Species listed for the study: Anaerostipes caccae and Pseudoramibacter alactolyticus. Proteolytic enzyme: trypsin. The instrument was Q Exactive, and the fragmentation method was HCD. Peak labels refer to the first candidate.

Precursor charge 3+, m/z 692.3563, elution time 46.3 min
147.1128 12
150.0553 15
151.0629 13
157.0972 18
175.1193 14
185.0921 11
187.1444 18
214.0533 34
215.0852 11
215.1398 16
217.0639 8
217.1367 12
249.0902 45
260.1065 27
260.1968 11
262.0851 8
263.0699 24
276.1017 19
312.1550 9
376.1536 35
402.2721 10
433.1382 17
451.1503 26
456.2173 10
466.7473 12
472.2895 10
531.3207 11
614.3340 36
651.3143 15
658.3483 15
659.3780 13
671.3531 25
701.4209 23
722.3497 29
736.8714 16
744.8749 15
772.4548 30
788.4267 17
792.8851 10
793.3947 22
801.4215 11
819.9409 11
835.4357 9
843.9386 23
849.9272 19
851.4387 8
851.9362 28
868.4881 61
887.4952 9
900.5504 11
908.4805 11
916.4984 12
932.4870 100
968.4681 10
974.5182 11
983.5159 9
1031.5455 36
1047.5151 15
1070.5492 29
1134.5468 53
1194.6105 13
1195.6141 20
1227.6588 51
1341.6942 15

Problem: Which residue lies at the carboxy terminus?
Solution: Lysine, i.e. K.

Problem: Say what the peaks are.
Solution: 147.1128 (y1), 260.1968 (y2), 402.2721 (y4), 531.3207 (y5), 701.4209 (y7), 772.4548 (y8), 900.5504 (y9), 1227.6588 (y12), 614.3340 (y12^2+), 1341.6942 (y13), 671.3531 (y13^2+), 744.8749 (y14^2+), 801.4215 (y15^2+), 851.9362 (y16^2+), 908.4805 (y17^2+), 260.1065 (b3), 819.9409 (y16-64^2+)

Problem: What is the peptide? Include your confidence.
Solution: {"GAMLTIM(+15.99)NPDDKAGLEAALK": "98%"}
Likely interfering peptide: TM(+15.99)SDPIADM(+15.99)LTR/2 at m/z 691.82, with 175.1193 (y1), 249.0902 (b2), 451.1503 (b4), 651.3143 (y5), 722.3497 (y6), 835.4357 (y7), 932.4870 (y8), 1047.5151 (y9), 1134.5468 (y10)